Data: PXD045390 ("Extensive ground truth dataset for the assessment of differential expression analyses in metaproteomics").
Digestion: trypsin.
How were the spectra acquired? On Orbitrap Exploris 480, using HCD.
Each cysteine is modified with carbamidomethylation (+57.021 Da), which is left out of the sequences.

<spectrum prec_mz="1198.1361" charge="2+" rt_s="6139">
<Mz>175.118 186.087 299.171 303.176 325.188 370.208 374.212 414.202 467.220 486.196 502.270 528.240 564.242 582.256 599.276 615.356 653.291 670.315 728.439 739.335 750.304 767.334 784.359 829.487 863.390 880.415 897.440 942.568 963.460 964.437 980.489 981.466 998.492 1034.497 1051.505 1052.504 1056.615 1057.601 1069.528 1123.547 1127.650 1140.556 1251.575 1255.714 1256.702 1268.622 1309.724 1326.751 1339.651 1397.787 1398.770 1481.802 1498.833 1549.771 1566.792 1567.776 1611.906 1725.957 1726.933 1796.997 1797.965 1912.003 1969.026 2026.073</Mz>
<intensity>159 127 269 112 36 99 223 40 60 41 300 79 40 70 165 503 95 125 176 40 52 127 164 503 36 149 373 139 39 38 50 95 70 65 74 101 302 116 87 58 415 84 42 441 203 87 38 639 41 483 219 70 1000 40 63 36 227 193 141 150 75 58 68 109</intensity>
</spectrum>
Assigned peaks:
  175.118 y1
  303.176 y2
  374.212 y3
  502.270 y4
  615.356 y5
  728.439 y6
  829.487 y7
  942.568 y8
  1056.615 y9
  1127.650 y10
  1255.714 y11
  1326.751 y12
  1397.787 y13
  1498.833 y14
  1611.906 y15
  1725.957 y16
  1796.997 y17
  1912.003 y18
  1969.026 y19
  2026.073 y20
  186.087 b2
  299.171 b3
  370.208 b4
  599.276 b7
  670.315 b8
  784.359 b9
  897.440 b10
  998.492 b11
  1069.528 b12
  1140.556 b13
  1268.622 b14
  1339.651 b15
  1566.792 b17
  1309.724 y12-NH3
  1481.802 y14-NH3
  467.220 b6-NH3
  582.256 b7-NH3
  653.291 b8-NH3
  767.334 b9-NH3
  880.415 b10-NH3
  980.489 b11-H2O
  981.466 b11-NH3
  1051.505 b12-H2O
  1052.504 b12-NH3
  1123.547 b13-NH3
  1251.575 b14-NH3
  1549.771 b17-NH3
Peptide candidates: {"ANLAGGDANITAAQANITILQAQR": "high, 99%"}
Monoisotopic mass: 2394.2615 Da
Error: -1.6 ppm
Intensity explained: 87%
Bonds covered: 22 of 23